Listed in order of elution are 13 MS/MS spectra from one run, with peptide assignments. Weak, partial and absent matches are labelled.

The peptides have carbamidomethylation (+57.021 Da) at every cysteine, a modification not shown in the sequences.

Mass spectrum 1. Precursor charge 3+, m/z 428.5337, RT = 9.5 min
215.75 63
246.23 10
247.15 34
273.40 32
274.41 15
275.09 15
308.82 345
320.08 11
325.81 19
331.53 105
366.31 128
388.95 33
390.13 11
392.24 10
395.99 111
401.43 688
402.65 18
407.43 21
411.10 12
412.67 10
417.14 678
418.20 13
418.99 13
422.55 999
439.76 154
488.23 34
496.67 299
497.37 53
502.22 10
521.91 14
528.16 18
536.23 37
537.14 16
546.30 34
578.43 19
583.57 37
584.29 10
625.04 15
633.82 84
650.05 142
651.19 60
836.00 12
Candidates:
  QYNM(ox)DADRVR: 99%
PTMs: oxidation on M4; Elemental formula: C51H82N18O19S; Calculated monoisotopic mass: 1282.5724 Da; Error: +5.3 ppm; Intensity explained: 50%; Bonds covered: 6 of 9; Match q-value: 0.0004; Protein's organism: Trichococcus patagoniensis; Measured neutral mass: 1282.579 Da; Residues whose order the peaks leave open: Q1-Y2, R8-R10
Explained peaks:
215.75: y3++ +RVR
273.40: y4++ +D
308.82: y5++ +A
366.31: y6++ +D
439.76: y7++ +M(ox)
331.53: y8+++ +N
536.23: b4-NH3+
546.30: b9-H2O++
496.67: y8++ or b8-H2O++
422.55: prec-H2O+++
537.14: b4-NH3+ isotope

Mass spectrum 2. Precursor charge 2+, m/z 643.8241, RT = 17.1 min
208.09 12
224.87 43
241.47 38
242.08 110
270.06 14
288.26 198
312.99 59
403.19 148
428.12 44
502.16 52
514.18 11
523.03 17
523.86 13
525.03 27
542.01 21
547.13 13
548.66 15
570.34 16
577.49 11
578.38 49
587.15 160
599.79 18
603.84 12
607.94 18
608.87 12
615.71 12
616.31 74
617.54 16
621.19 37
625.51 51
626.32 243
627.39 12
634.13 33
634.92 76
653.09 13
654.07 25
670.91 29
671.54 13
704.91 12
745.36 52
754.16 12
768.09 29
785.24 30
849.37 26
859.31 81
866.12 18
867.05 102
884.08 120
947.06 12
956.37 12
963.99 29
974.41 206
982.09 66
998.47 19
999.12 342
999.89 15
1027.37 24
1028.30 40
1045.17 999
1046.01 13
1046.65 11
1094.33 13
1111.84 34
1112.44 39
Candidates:
  IQADNENVDIR: 99%
PTMs: none; Elemental formula: C52H87N17O21; Calculated monoisotopic mass: 1285.6262 Da; Error: +5.8 ppm; Intensity explained: 73%; Bonds covered: 10 of 10; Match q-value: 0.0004; Protein's organism: Trichococcus patagoniensis; Measured neutral mass: 1285.634 Da; Residues whose order the peaks leave open: none
Explained peaks:
288.26: y2+ +IR
403.19: y3+ +D
502.16: y4+ +V
616.31: y5+ +N
745.36: y6+ +E
859.31: y7+ +N
974.41: y8+ +D
1045.17: y9+ +A
587.15: y10++ +Q
242.08: b2+ +IQ
312.99: b3+ +A
428.12: b4+ +D
542.01: b5+ +N
785.24: b7+ +EN
884.08: b8+ +V
999.12: b9+ +D
1112.44: b10+ +I
1027.37: y9-H2O+
1028.30: y9-NH3+
224.87: b2-NH3+
525.03: b5-NH3+
654.07: b6-NH3+
768.09: b7-NH3+
634.92: prec-H2O++
1046.01: y9+ isotope

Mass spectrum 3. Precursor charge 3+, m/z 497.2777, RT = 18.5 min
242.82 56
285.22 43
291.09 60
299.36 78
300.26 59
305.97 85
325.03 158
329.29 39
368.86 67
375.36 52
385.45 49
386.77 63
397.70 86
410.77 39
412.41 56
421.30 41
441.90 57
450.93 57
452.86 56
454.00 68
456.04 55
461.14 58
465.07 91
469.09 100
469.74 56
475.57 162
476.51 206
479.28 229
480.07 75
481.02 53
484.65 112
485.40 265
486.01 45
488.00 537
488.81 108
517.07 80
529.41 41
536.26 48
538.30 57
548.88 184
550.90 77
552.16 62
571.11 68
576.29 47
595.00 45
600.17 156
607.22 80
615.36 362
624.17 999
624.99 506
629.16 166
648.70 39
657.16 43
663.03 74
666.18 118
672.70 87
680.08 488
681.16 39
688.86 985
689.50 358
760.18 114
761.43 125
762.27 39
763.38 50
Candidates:
  IEM(ox)MQIKPDKIK: 75%
  IEMM(ox)QIKPDKIK: 25%
Protein's organism: Trichococcus patagoniensis; Measured neutral mass: 1488.811 Da
Explained peaks (top candidate):
600.17: y5+
421.30: y7++ +IK
624.17: y10++ +M(ox)MQ
688.86: y11++ +E
672.70: b11++
476.51: y8-H2O++

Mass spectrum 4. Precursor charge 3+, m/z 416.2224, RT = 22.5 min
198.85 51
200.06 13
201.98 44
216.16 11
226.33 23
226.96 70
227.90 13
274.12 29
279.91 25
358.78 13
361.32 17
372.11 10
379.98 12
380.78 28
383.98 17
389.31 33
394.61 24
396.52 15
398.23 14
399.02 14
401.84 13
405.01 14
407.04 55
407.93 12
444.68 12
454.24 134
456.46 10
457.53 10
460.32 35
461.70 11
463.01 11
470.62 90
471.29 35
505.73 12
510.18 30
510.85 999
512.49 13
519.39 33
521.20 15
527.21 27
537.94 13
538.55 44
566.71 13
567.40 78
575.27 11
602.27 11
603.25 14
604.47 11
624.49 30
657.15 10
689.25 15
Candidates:
  LLLDENDKMR: 99%
PTMs: none; Elemental formula: C52H91N15O18S; Calculated monoisotopic mass: 1245.6387 Da; Error: +5.3 ppm; Intensity explained: 54%; Bonds covered: 4 of 9; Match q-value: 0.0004; Protein's organism: Trichococcus patagoniensis; Measured neutral mass: 1245.645 Da; Residues whose order the peaks leave open: D4-K8, M9-R10
Explained peaks:
454.24: y7++
510.85: y8++ +L
567.40: y9++ +L
471.29: b8++

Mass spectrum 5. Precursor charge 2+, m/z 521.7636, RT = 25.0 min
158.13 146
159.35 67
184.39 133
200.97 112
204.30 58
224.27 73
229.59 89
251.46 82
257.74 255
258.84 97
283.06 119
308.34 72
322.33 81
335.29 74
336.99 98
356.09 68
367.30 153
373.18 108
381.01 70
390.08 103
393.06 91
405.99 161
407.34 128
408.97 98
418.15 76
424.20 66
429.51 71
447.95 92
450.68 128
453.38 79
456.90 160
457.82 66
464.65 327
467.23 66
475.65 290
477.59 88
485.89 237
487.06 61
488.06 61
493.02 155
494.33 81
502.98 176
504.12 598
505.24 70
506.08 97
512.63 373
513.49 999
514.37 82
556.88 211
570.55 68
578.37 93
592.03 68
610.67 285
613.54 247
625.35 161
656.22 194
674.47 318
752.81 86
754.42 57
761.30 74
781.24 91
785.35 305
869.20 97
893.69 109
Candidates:
  WADLMAAHK: 80%
  anything else: 20%
Measured neutral mass: 1041.513 Da
Explained peaks:
556.88: y5+
785.35: y7+ +DL
393.06: y7++
257.74: b2+ +WA
485.89: b4+ +DL
336.99: y3-H2O+
408.97: y4-NH3+
512.63: prec-H2O++
513.49: prec-NH3++
487.06: b4+ isotope

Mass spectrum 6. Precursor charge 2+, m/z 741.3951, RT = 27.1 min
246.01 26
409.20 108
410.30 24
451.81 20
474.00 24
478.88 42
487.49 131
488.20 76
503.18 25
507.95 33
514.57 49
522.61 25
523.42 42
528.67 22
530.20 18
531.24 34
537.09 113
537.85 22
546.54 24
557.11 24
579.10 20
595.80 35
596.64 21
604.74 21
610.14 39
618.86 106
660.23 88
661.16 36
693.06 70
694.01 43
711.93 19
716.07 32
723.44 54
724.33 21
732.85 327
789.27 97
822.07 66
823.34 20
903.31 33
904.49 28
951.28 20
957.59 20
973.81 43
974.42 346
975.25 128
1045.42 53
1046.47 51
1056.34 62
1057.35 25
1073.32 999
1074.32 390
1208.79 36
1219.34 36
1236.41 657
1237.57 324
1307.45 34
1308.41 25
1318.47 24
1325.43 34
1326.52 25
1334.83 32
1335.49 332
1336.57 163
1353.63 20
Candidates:
  RNFIEENAVYVK: 99%
PTMs: none; Elemental formula: C67H104N18O20; Calculated monoisotopic mass: 1480.7674 Da; Error: +5.5 ppm; Intensity explained: 75%; Bonds covered: 9 of 11; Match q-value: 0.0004; Protein's organism: Trichococcus patagoniensis; Measured neutral mass: 1480.776 Da; Residues whose order the peaks leave open: N2-I4
Explained peaks:
246.01: y2+ +VK
409.20: y3+ +Y
579.10: y5+ +AV
951.28: y8+ +EEN
1325.43: y11+ +NFI
531.24: b4+
660.23: b5+ +E
789.27: b6+ +E
903.31: b7+ +N
974.42: b8+ +A
487.49: b8++
1073.32: b9+ +V
537.09: b9++
1236.41: b10+ +Y
618.86: b10++
1335.49: b11+ +V
1056.34: b9-NH3+
1219.34: b10-NH3+
1318.47: b11-NH3+
503.18: a4+
1045.42: a9+
410.30: y3+ isotope
661.16: b5+ isotope
975.25: b8+ isotope
1057.35: b9-NH3+ isotope
1074.32: b9+ isotope
1237.57: b10+ isotope
1326.52: y11+ isotope
1336.57: b11+ isotope

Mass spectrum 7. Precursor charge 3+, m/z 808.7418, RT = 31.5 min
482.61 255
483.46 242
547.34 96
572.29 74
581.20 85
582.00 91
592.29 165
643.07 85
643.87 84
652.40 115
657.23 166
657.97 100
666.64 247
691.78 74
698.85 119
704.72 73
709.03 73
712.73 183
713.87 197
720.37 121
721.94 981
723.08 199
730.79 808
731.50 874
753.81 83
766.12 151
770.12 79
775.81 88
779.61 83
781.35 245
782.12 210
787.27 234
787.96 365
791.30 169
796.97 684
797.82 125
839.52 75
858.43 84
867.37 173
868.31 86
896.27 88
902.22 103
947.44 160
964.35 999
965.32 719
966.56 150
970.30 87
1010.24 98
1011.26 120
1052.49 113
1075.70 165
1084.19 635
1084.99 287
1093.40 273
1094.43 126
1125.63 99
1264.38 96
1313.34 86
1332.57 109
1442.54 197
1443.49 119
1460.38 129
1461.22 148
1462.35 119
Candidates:
  EKM(ox)QTLREEGIEPFQNGFVR: 99%
PTMs: oxidation on M3; Elemental formula: C105H166N30O34S; Calculated monoisotopic mass: 2423.1903 Da; Error: +5.5 ppm; Intensity explained: 45%; Bonds covered: 10 of 19; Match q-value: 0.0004; Protein's organism: Trichococcus patagoniensis; Measured neutral mass: 2423.204 Da; Residues whose order the peaks leave open: E1-K2, M3-T5, R7-E9, G10-I11, N16-V19
Explained peaks:
592.29: y5+
720.37: y6+ +Q
867.37: y7+ +F
964.35: y8+ +P
1093.40: y9+ +E
547.34: y9++
839.52: y14++
896.27: y15++ +L
1084.19: y18++ +M(ox)QT
581.20: b9++
666.64: b11++ +GI
730.79: b12++ +E
779.61: b13++ +P
1125.63: b19++
947.44: y8-NH3+
572.29: b9-H2O++
721.94: b12-H2O++
770.12: b13-H2O++
868.31: y7+ isotope
965.32: y8+ isotope
1094.43: y9+ isotope

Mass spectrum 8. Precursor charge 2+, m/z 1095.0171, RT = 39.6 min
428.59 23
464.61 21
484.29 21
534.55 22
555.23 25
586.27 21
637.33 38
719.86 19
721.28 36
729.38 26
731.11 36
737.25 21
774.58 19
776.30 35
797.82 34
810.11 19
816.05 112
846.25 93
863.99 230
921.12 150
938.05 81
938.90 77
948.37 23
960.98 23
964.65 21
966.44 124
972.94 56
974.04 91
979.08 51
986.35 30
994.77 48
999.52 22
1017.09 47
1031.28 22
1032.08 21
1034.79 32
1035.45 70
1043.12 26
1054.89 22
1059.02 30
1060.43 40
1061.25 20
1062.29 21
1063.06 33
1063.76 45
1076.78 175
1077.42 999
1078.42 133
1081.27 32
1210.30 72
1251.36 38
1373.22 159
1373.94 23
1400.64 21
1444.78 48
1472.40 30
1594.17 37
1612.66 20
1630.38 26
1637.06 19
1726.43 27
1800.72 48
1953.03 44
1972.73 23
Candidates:
  ELPETFVYTDGM(ox)NVMEVAK: 80%
  ELPETFVYTDGMNVM(ox)EVAK: 10%
Protein's organism: Trichococcus patagoniensis; Measured neutral mass: 2188.020 Da
Explained peaks (top candidate):
555.23: y10++
1210.30: y11+ +T
1373.22: y12+ +Y
1472.40: y13+ +V
974.04: y17++
816.05: b7+
979.08: b8+ +Y
1062.29: b9-H2O+
1726.43: b15-NH3+

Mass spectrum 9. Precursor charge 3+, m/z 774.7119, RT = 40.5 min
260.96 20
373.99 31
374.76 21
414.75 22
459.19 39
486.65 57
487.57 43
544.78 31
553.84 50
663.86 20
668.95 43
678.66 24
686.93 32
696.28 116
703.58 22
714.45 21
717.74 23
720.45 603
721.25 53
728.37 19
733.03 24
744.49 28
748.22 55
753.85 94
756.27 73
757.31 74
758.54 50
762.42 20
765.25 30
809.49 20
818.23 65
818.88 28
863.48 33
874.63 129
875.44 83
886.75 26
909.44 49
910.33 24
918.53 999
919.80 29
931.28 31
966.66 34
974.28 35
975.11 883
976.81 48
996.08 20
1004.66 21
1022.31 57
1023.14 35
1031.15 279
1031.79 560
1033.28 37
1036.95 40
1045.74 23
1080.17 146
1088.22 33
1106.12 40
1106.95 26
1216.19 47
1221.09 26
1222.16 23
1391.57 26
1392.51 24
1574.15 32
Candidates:
  YPIISIEDGLDENDWEGTKK: 99%
PTMs: none; Elemental formula: C103H156N24O37; Calculated monoisotopic mass: 2321.1063 Da; Error: +3.2 ppm; Intensity explained: 66%; Bonds covered: 9 of 19; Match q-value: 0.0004; Protein's organism: Trichococcus patagoniensis; Measured neutral mass: 2321.114 Da; Residues whose order the peaks leave open: G9-D14, W15-K20
Explained peaks:
748.22: y6+
1391.57: y12+
696.28: y12++
753.85: y13++ +D
818.23: y14++ +E
874.63: y15++ +I
918.53: y16++ +S
975.11: y17++ +I
1031.79: y18++ +I
1080.17: y19++ +P
720.45: y19+++
260.96: b2+ +YP
373.99: b3+ +I
931.28: b8+
1392.51: y12+ isotope

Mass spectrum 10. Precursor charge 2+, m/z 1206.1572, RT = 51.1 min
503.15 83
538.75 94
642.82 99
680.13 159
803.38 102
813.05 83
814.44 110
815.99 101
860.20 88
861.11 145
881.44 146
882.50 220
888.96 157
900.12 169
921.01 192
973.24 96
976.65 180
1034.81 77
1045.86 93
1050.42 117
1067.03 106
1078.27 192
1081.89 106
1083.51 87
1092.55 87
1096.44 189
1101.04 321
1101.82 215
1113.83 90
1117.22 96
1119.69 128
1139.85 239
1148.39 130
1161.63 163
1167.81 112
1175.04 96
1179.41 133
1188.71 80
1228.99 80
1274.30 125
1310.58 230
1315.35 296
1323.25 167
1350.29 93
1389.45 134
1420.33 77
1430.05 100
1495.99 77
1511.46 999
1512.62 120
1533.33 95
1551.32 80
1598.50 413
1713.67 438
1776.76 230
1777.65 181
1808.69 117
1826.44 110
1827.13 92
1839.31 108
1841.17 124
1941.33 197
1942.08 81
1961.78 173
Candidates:
  ALATIDLDSPVTLQLDELAVEGK: 99%
PTMs: none; Elemental formula: C106H179N25O38; Calculated monoisotopic mass: 2410.2843 Da; Error: +6.5 ppm; Intensity explained: 41%; Bonds covered: 9 of 22; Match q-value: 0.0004; Protein's organism: Trichococcus patagoniensis; Measured neutral mass: 2410.300 Da; Residues whose order the peaks leave open: A1-L2, A3-L7, P10-V11, T12-L13, D16-L18, A19-K23
Explained peaks:
503.15: y5+
860.20: y8+ +DEL
973.24: y9+ +L
1315.35: y12+ +TLQ
1511.46: y14+ +PV
1598.50: y15+ +S
1713.67: y16+ +D
1113.83: y21++
813.05: b8+
900.12: b9+ +S
1096.44: b11+ +PV
1310.58: b13+ +TL
1808.69: y17-H2O+
680.13: b7-H2O+
1179.41: b12-H2O+
1420.33: b14-H2O+
1961.78: b19-H2O+
1078.27: b11-H2O+ or y20++
1512.62: y14+ isotope

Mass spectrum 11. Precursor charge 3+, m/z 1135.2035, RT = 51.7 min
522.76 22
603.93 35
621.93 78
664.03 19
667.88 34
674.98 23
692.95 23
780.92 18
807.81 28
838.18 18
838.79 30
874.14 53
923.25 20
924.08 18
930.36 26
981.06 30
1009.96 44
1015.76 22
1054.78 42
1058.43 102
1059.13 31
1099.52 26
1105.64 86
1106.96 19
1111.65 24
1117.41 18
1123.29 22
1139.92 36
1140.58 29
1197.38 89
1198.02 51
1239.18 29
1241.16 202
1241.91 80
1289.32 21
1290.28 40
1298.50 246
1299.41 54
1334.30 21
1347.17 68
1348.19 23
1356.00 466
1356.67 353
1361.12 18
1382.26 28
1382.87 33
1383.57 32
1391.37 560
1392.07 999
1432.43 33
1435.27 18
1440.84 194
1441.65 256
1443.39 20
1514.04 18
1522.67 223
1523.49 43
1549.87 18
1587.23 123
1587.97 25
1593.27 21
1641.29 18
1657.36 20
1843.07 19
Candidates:
  TEEYVADDSDGNFTLADLLGDKLSGLKDDSEA: 99%
PTMs: none; Elemental formula: C144H223N35O60; Calculated monoisotopic mass: 3402.5474 Da; Error: +12.1 ppm; Intensity explained: 56%; Bonds covered: 15 of 31; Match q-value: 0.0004; Protein's organism: Trichococcus patagoniensis; Measured neutral mass: 3402.589 Da; Residues whose order the peaks leave open: T1-E2, D10-G11, N12-F13, A16-L19, G20-S30
Explained peaks:
667.88: y13++
874.14: y17++
930.36: y18++ +L
981.06: y19++ +T
1111.65: y21++ +NF
1197.38: y23++ +DG
1241.16: y24++ +S
1298.50: y25++ +D
1356.00: y26++ +D
1392.07: y27++ +A
1441.65: y28++ +V
1522.67: y29++ +Y
1015.76: y29+++
1587.23: y30++ +E
1058.43: y30+++
1593.27: b30++
1105.64: b31+++ +E
1347.17: y26-H2O++

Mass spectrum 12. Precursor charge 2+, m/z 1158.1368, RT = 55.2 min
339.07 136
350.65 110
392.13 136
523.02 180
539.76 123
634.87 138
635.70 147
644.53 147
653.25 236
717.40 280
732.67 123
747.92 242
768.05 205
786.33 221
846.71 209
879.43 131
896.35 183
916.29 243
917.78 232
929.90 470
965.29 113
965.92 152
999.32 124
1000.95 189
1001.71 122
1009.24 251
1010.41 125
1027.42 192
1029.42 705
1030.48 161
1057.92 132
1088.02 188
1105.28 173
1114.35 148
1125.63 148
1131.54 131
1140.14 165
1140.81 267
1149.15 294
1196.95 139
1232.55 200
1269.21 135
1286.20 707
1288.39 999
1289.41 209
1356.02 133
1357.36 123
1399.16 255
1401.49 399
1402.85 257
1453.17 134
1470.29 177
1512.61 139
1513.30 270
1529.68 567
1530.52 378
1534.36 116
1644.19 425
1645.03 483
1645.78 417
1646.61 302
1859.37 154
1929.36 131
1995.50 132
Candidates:
  LSNAATIDQLGSDLAKGLLMGAR: 99%
PTMs: none; Elemental formula: C98H171N29O33S; Calculated monoisotopic mass: 2314.2315 Da; Error: +11.9 ppm; Intensity explained: 53%; Bonds covered: 12 of 22; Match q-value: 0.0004; Protein's organism: Trichococcus patagoniensis; Measured neutral mass: 2314.259 Da; Residues whose order the peaks leave open: L1-S2, G11-D13, A15-K16, G17-R23
Explained peaks:
717.40: y7+
916.29: y9+ +AK
1029.42: y10+ +L
1288.39: y13+ +GSD
1401.49: y14+ +L
1529.68: y15+ +Q
1645.03: y16+ +D
879.43: y17++ +I
929.90: y18++ +T
965.29: y19++ +A
1000.95: y20++ +A
1057.92: y21++ +N
786.33: b8+
1027.42: b10+ +QL
1286.20: b13+ +GSD
1512.61: y15-NH3+
653.25: b7-H2O+
768.05: b8-H2O+
896.35: b9-H2O+
1009.24: b10-H2O+
999.32: a10+
1149.15: prec-H2O++
1030.48: y10+ isotope
1289.41: y13+ isotope
1530.52: y15+ isotope

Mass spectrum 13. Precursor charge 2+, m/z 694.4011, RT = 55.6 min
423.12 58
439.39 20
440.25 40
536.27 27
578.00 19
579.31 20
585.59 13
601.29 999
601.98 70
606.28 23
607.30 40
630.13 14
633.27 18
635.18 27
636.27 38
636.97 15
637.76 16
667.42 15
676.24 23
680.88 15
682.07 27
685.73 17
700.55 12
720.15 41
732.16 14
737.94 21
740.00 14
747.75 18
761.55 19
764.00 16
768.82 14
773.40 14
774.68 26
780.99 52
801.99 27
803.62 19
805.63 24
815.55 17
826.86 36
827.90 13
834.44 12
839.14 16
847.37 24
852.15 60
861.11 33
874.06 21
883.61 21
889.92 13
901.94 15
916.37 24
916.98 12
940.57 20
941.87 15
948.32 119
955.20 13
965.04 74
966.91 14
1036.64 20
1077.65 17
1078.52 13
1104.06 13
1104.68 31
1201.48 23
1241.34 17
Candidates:
  DAPGVDILAILYK: 99%
PTMs: none; Elemental formula: C65H106N14O19; Calculated monoisotopic mass: 1386.7759 Da; Error: +8.5 ppm; Intensity explained: 55%; Bonds covered: 6 of 12; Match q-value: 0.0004; Protein's organism: Trichococcus patagoniensis; Measured neutral mass: 1386.788 Da; Residues whose order the peaks leave open: D1-A2, P3-V5, D6-I7, L11-K13
Explained peaks:
423.12: y3+ +LYK
536.27: y4+ +I
607.30: y5+ +A
720.15: y6+ +L
948.32: y8+ +DI
1201.48: y11+ +PGV
601.29: y11++
780.99: b8+
852.15: b9+ +A

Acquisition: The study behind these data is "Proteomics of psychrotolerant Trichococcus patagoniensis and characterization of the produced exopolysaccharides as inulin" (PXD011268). Biological source: Trichococcus patagoniensis. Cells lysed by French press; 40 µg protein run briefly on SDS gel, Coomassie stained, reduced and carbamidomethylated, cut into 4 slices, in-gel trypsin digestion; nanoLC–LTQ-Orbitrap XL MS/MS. Sample conditions: strain: DSM 18806T; material: cells; treatment: growth at 0 °C; extract: French press lysate, in-gel tryptic digest; fraction: gel slice b. The protease used was trypsin. Peptides were fragmented with CID. MS2 resolution: low (0.5 m/z tolerance).